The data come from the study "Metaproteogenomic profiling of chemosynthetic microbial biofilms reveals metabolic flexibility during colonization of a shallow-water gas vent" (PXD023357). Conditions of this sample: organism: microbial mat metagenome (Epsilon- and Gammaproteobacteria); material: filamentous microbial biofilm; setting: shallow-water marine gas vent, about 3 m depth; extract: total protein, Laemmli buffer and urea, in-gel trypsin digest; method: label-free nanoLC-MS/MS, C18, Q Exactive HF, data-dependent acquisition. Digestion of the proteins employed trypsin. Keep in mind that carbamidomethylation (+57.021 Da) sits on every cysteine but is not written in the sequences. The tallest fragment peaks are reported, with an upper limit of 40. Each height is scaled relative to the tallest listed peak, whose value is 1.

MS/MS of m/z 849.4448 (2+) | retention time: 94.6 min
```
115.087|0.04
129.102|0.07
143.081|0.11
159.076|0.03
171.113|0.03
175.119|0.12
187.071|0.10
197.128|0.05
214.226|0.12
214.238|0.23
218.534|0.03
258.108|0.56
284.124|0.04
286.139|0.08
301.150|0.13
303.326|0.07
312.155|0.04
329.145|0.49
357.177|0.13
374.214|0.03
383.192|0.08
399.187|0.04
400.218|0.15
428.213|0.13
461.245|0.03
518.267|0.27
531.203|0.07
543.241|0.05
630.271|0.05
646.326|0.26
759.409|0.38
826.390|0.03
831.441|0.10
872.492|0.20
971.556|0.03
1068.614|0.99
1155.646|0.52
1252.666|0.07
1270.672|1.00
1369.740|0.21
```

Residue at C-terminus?
The residue is arginine (R).

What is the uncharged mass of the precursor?
1696.875 Da, from (m/z − 1.00728) × 2.

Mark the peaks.
y1	175.119
y4	374.214
y5	461.245
y6	518.267
y7	646.326
y8	759.409
y9	872.492
y10	971.556
y11	1068.614
y12	1155.646
y13	1270.672
y14	1369.740
b2	143.081
b3	258.108
b4	329.145
b5	428.213
b6	543.241
b7	630.271
b9	826.390
y13-H2O	1252.666
a2	115.087
a4	301.150
a5	400.218
SA internal	159.076
AV internal	171.113
AD internal	187.071
PV internal	197.128
DAV internal	286.139
ADAV internal	357.177
VDSP internal	399.187

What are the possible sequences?
AADAVDSPVILQGSAGAR
How sure: 0.99

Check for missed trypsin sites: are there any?
Missed cleavages: none.